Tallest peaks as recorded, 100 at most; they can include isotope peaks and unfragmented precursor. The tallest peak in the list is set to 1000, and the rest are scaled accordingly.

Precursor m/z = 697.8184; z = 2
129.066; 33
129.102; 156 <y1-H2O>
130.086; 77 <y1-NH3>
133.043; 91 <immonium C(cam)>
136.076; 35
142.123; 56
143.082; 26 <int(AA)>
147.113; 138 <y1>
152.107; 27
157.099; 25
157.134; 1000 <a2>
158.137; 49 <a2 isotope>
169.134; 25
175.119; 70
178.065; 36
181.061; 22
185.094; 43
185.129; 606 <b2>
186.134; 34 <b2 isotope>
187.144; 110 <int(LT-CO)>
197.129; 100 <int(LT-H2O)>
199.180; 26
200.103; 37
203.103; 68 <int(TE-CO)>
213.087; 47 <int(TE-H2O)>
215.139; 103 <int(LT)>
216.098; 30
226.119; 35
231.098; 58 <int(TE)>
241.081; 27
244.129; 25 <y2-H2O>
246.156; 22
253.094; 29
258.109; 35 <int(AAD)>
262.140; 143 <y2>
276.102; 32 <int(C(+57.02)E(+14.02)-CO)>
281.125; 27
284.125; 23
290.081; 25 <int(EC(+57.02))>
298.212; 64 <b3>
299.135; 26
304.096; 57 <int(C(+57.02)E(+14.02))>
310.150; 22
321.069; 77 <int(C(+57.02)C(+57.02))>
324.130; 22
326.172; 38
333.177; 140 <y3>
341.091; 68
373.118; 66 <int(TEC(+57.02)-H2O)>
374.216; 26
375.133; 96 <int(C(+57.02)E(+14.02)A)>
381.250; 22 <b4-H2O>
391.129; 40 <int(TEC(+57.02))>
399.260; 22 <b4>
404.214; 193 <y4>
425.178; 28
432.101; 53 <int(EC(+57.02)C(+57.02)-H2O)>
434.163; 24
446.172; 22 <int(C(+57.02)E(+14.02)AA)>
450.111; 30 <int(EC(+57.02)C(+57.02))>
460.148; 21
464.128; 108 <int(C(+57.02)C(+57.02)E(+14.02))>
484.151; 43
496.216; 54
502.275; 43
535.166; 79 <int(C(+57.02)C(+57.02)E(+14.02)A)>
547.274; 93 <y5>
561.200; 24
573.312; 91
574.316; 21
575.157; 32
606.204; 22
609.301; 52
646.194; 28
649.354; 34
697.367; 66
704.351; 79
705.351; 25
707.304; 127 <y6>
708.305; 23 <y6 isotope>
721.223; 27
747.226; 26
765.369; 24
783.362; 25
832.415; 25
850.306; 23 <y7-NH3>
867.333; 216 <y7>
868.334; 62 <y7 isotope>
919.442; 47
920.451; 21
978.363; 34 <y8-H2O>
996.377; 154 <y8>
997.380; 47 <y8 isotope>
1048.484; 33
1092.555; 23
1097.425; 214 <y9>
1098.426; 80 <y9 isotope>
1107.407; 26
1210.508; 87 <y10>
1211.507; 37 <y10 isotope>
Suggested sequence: AILTEC(+57.02)C(+57.02)E(+14.02)AADK
Match probability: 90%
Monoisotopic mass: 1393.6218 Da
Mass error: +0.4 ppm
Intensity explained: 74%
Cleavages seen: 10 of 11
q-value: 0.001
Stretches of unproven order: A1-I2

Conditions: Enzyme: trypsin. MS/MS on Q Exactive, fragmentation by HCD.